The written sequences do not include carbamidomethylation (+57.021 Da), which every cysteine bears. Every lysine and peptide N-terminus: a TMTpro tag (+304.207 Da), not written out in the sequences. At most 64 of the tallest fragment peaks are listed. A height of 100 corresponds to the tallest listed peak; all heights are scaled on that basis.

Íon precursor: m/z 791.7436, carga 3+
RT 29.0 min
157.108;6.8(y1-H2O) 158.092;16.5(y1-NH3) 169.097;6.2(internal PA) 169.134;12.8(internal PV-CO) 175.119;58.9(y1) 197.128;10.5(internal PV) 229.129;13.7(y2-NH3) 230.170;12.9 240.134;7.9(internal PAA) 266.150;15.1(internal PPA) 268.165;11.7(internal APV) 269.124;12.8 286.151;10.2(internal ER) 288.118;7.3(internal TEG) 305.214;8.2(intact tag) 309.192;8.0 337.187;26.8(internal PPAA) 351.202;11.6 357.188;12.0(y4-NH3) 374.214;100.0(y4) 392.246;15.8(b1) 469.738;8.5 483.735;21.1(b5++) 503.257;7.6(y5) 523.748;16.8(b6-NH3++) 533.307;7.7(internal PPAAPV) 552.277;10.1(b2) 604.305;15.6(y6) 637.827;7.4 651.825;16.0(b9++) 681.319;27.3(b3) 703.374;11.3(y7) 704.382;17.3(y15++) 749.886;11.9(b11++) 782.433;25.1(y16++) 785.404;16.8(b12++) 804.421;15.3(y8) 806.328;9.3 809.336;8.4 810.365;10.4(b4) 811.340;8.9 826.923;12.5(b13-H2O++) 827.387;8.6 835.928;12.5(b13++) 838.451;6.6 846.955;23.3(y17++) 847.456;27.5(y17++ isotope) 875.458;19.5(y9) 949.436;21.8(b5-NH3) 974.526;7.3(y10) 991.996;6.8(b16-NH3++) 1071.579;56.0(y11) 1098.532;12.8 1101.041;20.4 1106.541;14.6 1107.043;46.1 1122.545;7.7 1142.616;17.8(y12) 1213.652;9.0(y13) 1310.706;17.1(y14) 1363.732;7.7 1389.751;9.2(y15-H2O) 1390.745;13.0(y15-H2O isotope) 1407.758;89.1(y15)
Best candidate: SCEERPPAAPVATVTEGAAR (0.99)
Formula: C93[13C]7H166N28[15N]2O34S
Calculated mass: 2372.2079 Da
Precursor mass error: +0.5 ppm
Matched intensity: 81%
Bonds covered: 17 of 19
Protein: tRNA (guanine(26)-N(2))-dimethyltransferase (Trmt1, A0A140UHW6)
Residues: 45-64
Observed mass: 2372.209 Da

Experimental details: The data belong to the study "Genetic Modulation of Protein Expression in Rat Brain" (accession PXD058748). The material is from Rattus norvegicus. Proteins were cut into peptides with trypsin. The fragmentation method was HCD, and the measurements were made on Orbitrap Fusion.